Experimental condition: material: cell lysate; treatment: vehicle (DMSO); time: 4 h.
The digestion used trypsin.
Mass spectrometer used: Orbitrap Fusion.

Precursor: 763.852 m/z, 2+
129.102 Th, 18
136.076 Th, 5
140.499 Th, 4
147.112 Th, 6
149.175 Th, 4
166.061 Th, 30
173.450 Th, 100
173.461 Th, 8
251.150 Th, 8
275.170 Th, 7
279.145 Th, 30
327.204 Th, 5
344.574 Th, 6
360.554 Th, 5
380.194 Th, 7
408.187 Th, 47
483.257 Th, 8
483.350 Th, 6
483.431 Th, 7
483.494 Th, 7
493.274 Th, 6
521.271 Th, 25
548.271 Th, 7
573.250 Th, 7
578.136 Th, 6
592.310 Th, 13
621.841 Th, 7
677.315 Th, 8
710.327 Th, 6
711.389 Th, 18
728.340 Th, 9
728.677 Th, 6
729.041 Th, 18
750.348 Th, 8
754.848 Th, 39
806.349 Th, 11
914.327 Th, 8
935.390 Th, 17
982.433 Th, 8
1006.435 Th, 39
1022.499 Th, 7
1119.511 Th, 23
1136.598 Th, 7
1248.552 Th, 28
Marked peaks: 408.187 b3; 754.848 prec-H2O 2+; 1006.435 y10; 279.145 b2; 166.061 b1; 1248.552 y12; 521.271 b4; 1119.511 y11; 129.102 y1-H2O; 935.390 y9; 592.310 b5; 806.349 y8; 251.150 a2; 677.315 y7; 380.194 a3; 548.271 y6; 275.170 y3; 147.112 y1; 493.274 a4
Best hit: [+27.9949]-HIELAEEESGEGAK - probable
Mods: formylation on the N-terminus
Explained intensity: 57%
Bonds covered: 10 of 13
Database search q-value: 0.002
Protein match: S1 RNA-binding domain-containing protein (WMQ36_20895, A0ABV1DCE8)
Protein's organism: Enterocloster hominis
Neutral mass: 1525.689 Da
Residues the ladder does not order: S9-E11, G12-A13